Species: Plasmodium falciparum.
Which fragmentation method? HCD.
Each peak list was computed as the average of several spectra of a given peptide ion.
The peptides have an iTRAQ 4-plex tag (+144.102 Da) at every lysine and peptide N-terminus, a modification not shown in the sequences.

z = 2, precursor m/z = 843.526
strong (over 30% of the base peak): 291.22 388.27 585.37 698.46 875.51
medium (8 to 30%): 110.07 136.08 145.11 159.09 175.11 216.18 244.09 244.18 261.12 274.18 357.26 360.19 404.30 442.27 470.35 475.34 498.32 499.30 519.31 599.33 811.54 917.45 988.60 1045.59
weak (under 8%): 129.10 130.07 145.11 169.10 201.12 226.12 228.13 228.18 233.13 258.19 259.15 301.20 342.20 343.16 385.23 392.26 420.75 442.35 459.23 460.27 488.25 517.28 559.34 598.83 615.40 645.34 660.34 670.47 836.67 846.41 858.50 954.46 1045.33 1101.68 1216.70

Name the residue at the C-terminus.
Lysine (K).

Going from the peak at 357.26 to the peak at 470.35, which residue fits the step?
The match is leucine or isoleucine (L/I): gap 113.09, residue mass 113.08.

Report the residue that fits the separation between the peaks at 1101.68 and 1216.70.
A gap of 115.02 fits aspartate (D), residue mass 115.03.

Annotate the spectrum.
291.22 [y1], 388.27 [y2], 615.40 [y4], 875.51 [y6], 988.60 [y7], 1101.68 [y8], 1216.70 [y9], 244.18 [b1], 357.26 [b2], 470.35 [b3], 585.37 [b4], 698.46 [b5], 811.54 [b6], 498.32 [y3-H2O], 499.30 [y3-NH3], 216.18 [a1], 442.35 [a3], 670.47 [a5], 226.12 [int QP], 228.13 [int VQ], 233.13 [int PY-CO], 261.12 [int PY], 342.20 [int ILD], 360.19 [int PYV], 488.25 [int PYVQ], 136.08 [immonium Y], 145.11 [whole tag]

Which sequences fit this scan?
1) VILDLLPYVQPK: 99%

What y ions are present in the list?
y1, y2, y4, y6, y7, y8 and y9.